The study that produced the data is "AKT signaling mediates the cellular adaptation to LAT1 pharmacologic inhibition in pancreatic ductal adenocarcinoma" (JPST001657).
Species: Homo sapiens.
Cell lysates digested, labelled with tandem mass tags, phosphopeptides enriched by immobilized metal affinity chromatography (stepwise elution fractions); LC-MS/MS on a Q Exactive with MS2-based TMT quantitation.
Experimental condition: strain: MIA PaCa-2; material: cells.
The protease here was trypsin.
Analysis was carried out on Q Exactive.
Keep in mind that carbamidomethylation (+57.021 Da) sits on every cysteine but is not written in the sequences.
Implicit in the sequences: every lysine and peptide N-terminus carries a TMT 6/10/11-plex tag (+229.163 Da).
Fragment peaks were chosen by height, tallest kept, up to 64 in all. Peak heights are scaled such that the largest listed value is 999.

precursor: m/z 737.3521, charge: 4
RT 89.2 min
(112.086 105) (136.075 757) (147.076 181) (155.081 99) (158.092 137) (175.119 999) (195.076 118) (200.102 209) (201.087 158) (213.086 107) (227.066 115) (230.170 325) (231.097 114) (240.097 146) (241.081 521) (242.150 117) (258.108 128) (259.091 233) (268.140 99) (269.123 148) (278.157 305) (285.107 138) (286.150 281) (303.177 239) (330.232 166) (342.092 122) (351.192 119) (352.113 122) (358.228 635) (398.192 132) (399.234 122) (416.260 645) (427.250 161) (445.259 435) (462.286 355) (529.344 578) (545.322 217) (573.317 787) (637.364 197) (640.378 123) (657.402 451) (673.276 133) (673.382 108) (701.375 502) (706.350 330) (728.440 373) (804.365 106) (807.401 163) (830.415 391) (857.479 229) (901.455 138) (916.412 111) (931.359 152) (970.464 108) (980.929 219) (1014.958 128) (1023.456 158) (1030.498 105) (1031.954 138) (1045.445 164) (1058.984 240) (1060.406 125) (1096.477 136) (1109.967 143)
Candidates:
1. QSQQEAEEEEREEEEEAQIIQR: 0.99
Molecular formula: C116[13C]4H193N34[15N]O51; Calculated mass: 2945.3689 Da; Precursor error: +3.5 ppm; Matched intensity: 71%; Bond coverage: 16 of 21; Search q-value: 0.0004; Taxon: Homo sapiens
Interpreted peaks: 175.119 is y1, 303.177 is y2, 416.260 is y3, 529.344 is y4, 657.402 is y5, 728.440 is y6, 857.479 is y7, 1023.456 is y16++, 1058.984 is y17++, 358.228 is b1, 445.259 is b2, 573.317 is b3, 701.375 is b4, 830.415 is b5, 901.455 is b6, 1030.498 is b7, 916.412 is b13++, 980.929 is b14++, 1045.445 is b15++, 1109.967 is b16++, 158.092 is y1-NH3, 286.150 is y2-NH3, 399.234 is y3-NH3, 640.378 is y5-NH3, 1014.958 is y16-NH3++, 427.250 is b2-H2O, 330.232 is a1, 545.322 is a3, 673.382 is a4, 200.102 is internal AQ, 201.087 is internal EA, 231.097 is internal EE-CO, 240.097 is internal QE-H2O, 241.081 is internal EE-H2O, 242.150 is internal QI, 258.108 is internal QE, 259.091 is internal EE, 112.086 is imm. R-NH3, 230.170 is cleaved tag